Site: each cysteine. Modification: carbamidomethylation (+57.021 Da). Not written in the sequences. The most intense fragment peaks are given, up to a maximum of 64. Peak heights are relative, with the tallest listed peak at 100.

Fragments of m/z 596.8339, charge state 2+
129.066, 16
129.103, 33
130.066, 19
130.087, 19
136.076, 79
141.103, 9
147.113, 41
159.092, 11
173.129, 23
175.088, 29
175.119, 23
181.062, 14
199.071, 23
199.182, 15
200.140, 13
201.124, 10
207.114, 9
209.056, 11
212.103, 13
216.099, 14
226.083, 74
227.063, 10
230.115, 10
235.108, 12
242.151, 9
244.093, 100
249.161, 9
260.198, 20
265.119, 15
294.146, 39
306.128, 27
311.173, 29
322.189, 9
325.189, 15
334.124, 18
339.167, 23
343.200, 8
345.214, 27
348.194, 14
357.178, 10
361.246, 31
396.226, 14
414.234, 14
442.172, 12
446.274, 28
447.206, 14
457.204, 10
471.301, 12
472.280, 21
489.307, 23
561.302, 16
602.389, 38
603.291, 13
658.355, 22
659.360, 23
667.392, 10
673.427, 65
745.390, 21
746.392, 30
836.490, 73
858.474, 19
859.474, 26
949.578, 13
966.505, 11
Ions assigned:
147.113: y1
260.198: y2
361.246: y3
489.307: y4
602.389: y5
673.427: y6
836.490: y7
949.578: y8
244.093: b2
357.178: b3
129.103: y1-H2O
130.087: y1-NH3
472.280: y4-NH3
226.083: b2-H2O
339.167: b3-H2O
216.099: a2
207.114: int YA-CO
212.103: int QT-H2O
230.115: int QT
235.108: int YA
242.151: int IQ
325.189: int IQT-H2O
343.200: int IQT
348.194: int IYA
414.234: int AIQT
136.076: immonium Y
Assignment: ENIYAIQTLK, probability 0.99
Elemental formula: C54H89N13O17 | Theoretical neutral mass: 1191.6499 Da | Intensity explained: 53% | Backbone bonds with an ion: 8 of 9 | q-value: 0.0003 | Species: Bombyx mori | Precursor neutral mass: 1191.653 Da | Residues the ladder does not order: E1-N2

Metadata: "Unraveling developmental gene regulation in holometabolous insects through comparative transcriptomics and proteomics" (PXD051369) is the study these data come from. The sample material stems from Bombyx mori. Recorded for this sample: material: whole animal; time: pupa, day 3 post-pupation; stage: pupa. Protein digestion was performed with trypsin. Acquisition details: instrument Orbitrap Exploris 480, fragmentation HCD.